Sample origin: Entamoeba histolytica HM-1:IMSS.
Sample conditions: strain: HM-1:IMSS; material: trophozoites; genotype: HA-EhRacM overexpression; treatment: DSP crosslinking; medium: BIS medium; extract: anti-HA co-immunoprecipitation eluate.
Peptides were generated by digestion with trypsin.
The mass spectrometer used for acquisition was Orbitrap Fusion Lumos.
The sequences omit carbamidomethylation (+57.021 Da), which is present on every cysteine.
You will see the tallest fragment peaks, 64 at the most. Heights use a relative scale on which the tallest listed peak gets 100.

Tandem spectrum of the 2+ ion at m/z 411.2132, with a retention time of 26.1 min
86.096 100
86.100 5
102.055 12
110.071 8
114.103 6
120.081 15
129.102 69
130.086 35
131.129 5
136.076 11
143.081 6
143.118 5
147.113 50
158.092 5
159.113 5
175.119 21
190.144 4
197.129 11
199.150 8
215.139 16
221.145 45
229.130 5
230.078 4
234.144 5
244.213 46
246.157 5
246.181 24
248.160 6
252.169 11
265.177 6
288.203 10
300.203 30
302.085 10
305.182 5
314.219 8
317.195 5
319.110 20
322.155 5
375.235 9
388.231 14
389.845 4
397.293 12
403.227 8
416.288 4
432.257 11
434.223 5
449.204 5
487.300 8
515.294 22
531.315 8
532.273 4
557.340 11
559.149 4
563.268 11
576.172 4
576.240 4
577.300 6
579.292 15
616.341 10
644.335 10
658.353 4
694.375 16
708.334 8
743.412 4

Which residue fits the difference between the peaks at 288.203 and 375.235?
Observed difference: 87.032. Matching residue: serine (S). Residue mass: 87.032.

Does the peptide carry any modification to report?
Yes. Modification(s): oxidation on M3.

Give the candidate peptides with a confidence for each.
IEM(ox)GSLR
Probability: 0.99

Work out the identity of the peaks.
175.119 [y1]; 288.203 [y2]; 375.235 [y3]; 432.257 [y4]; 579.292 [y5]; 708.334 [y6]; 158.092 [y1-17]; 515.294 [y5-64]; 644.335 [y6-64]; 215.139 [a2]; 86.096 [L/I immonium]; 102.055 [E immonium]
Probable co-eluting peptide: KYDGIVK (2+, m/z 411.74): 147.113 [y1]; 246.181 [y2]; 416.288 [y4]; 531.315 [y5]; 577.300 [b5]; 694.375 [y6]